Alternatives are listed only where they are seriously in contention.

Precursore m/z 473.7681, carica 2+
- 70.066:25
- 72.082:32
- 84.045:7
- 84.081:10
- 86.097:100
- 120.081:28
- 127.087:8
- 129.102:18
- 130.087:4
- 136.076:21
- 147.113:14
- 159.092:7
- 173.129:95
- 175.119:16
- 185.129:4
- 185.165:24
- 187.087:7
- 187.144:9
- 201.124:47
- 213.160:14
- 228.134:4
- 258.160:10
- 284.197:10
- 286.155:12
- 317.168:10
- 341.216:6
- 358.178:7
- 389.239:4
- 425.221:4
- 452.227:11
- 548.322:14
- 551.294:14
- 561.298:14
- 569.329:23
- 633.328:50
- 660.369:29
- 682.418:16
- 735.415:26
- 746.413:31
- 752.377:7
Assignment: SILPM(+15.99)LEK
ID confidence: secure
PTMs: oxidation on M5
Mass error: +1.2 ppm
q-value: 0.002
Observed mass: 945.522 Da
Order taken from the database: S1-I2, P4-M5, L6-E7
Assignments: 147.113 -> y1, 389.239 -> y3, 633.328 -> y5, 317.168 -> y5++, 746.413 -> y6, 201.124 -> b2, 129.102 -> y1-H2O, 130.087 -> y1-NH3, 569.329 -> y5-CH4SO, 682.418 -> y6-CH4SO, 173.129 -> a2, 358.178 -> internal LPM(+15.99), 70.066 -> imm P, 84.045 -> imm E-H2O, 84.081 -> imm K-NH3, 86.097 -> imm L/I

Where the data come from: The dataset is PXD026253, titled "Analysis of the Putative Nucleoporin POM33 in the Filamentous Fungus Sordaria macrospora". The sample material stems from Sordaria macrospora. Recorded for this sample: material: mycelium; medium: biomalt maize medium (BMM), liquid; time: 3 days growth; extract: anti-TagRFP-T pulldown, in-gel tryptic digest. Proteins were digested with trypsin. Spectra were acquired on Q Exactive HF. These are deconvoluted peaks, so an ion of higher charge, the precursor included, can appear at its 1+ m/z.